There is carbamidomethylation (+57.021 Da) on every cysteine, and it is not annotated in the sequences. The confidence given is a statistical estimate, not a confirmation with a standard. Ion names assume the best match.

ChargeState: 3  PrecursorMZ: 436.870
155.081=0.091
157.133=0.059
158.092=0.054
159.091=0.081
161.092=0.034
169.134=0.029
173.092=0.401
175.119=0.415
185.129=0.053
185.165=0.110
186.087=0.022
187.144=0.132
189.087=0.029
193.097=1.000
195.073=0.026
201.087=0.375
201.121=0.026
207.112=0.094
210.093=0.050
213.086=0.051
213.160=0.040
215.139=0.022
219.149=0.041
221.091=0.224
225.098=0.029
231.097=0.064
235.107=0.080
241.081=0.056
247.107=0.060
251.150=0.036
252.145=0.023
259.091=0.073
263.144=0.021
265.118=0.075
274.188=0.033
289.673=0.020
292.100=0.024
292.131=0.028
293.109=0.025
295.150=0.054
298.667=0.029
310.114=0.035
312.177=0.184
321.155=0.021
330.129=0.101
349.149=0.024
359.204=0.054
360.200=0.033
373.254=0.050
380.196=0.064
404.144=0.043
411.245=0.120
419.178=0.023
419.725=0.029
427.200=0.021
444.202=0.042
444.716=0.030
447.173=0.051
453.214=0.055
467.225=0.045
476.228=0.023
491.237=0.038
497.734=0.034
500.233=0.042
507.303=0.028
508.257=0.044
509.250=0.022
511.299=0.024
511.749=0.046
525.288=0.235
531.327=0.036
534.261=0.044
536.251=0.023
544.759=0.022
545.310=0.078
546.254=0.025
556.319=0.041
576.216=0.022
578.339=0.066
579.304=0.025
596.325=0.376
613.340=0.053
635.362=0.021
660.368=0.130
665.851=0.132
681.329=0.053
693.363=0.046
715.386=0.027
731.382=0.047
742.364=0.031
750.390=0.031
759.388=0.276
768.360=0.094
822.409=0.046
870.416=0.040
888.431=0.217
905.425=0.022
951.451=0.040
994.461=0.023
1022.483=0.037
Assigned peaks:
mz,ion
175.119,y1
312.177,y2
411.245,y3
525.288,y4
596.325,y5
298.667,y5++
759.388,y6
380.196,y6++
888.431,y7
444.716,y7++
544.759,y9++
221.091,b2
292.131,b3
158.092,y1-NH3
295.150,y2-NH3
508.257,y4-NH3
579.304,y5-NH3
742.364,y6-NH3
870.416,y7-H2O
500.233,y8-H2O++
193.097,a2
173.092,int(AE-CO)
186.087,int(AN)
201.087,int(AE)
207.112,int(YA-CO)
231.097,int(EE-CO)
235.107,int(YA)
241.081,int(EE-H2O)
259.091,int(EE)
330.129,int(AEE)
349.149,int(YAN)
Interpretation: GYAEEYANVHR 99%
Chemical formula: C57H81N17O19
Theoretical neutral mass: 1307.5895 Da
Matched intensity: 61%
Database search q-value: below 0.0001
Protein: Cysteine desulfurase (sufS, Q5LRV9)
Measured neutral mass: 1307.588 Da
Residues the ladder does not order: G1-Y2
Looks chimeric with: HGDHEWGDVVR (3+, m/z 436.20): y2 274.188, b3 310.114, y3 373.254, b4 447.173, b5 576.216, y6 731.382

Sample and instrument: The study covers Alteromonas macleodii and Ruegeria pomeroyi DSS-3. Recorded for this sample: strain: DSS-3; material: cells; medium: acetate. The protease used was trypsin. Acquired on Orbitrap Fusion.